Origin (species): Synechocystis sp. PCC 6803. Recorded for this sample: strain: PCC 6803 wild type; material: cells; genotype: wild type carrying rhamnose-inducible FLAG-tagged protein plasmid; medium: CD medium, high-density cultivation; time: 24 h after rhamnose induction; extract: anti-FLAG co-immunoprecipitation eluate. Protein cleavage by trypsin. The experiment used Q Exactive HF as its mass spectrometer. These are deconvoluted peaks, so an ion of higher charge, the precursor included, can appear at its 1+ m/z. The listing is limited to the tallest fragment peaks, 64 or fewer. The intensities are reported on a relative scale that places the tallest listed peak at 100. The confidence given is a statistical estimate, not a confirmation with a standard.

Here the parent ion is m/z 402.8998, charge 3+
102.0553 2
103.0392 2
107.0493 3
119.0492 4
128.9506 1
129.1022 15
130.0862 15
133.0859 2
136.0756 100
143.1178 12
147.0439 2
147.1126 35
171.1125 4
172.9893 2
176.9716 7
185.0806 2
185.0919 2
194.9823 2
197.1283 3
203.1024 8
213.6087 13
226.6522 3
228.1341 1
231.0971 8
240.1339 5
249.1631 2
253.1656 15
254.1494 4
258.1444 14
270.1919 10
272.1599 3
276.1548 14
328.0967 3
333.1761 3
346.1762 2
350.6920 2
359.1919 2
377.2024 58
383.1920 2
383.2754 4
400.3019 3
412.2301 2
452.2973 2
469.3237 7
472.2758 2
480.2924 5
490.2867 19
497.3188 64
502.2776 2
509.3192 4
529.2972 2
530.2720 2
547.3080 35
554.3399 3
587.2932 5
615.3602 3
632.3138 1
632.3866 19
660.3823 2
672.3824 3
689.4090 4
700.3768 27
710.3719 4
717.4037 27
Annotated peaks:
ion	m/z
y1 +K	147.11
y2 +E	276.15
y3 +T	377.20
y4 +I	490.29
y5 +G	547.31
y6 +Y	710.37
b2 +LR	270.19
b3 +L	383.28
b4 +N	497.32
b4^2+	249.16
b5 +Y	660.38
b6 +G	717.40
y1-18	129.10
y1-17	130.09
y2-18	258.14
y3-18	359.19
y4-18	472.28
y5-18	529.30
b2-17	253.17
b4-17	480.29
b6-17	700.38
b6-17^2+	350.69
a4	469.32
a5	632.39
a6	689.41
GI-28 internal	143.12
GI internal	171.11
TE-28 internal	203.10
LN internal	228.13
TE internal	231.10
GIT-18 internal	254.15
GIT internal	272.16
Imm-E	102.06
Imm-Y	136.08
Sequence: LRLNYGITEK, very strong, 99%
Modified residues: none | Elemental formula: C54H91N15O16 | Calculated mass: 1205.6768 Da | Mass error: +0.6 ppm | Share of listed intensity explained: 85% | Protein: Small ribosomal subunit protein uS4 (rpsD, P48939) | Position in protein: 55-64